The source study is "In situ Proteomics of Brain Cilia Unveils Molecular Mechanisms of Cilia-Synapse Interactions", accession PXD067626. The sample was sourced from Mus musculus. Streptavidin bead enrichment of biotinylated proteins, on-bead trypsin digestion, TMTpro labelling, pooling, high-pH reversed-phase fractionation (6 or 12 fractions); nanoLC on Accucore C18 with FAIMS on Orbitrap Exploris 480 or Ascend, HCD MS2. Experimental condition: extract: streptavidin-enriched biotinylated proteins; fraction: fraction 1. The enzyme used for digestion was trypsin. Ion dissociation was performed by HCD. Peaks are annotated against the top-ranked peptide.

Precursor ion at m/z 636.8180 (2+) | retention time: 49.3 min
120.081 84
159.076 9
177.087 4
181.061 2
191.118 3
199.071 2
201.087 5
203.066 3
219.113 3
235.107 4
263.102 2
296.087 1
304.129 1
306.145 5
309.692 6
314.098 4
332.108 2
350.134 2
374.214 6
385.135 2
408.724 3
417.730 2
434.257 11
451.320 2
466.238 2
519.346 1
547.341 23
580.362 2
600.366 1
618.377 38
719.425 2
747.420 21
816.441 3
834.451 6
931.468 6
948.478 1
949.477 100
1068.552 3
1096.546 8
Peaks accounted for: y2 (177.09) | b1 (434.26) | b2 (547.34) | b3 (618.38) | b4 (747.42) | b5 (834.45) | b6 (949.48) | b7 (1096.55) | y2-H2O (159.08) | y3-H2O (306.15) | b3-H2O (600.37) | b5-H2O (816.44) | b6-H2O (931.47) | a2 (519.35) | a4 (719.43) | a7 (1068.55) | internal-FA-CO (191.12) | internal-AE (201.09) | internal-SD (203.07) | internal-FA (219.11) | internal-DF-CO (235.11) | internal-DF (263.10) | internal-ESD-H2O (314.10) | internal-ESD (332.11) | internal-SDF (350.13) | imm(F) (120.08)
ID: [TMTpro]-ELAESDFAS (0.99)
Modifications: a TMTpro tag on the N-terminus
Formula: C49[13C]7H86N10[15N]2O21
Calculated mass: 1271.6206 Da
Matched intensity: 92%
Cleavages seen: 7 of 8
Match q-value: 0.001
Source protein: COP9 signalosome complex subunit 7a (Cops7a, Q9CZ04)
Residues: 54-62
Cleavage: one end was not made by the enzyme
Order not shown by the fragments: A8-S9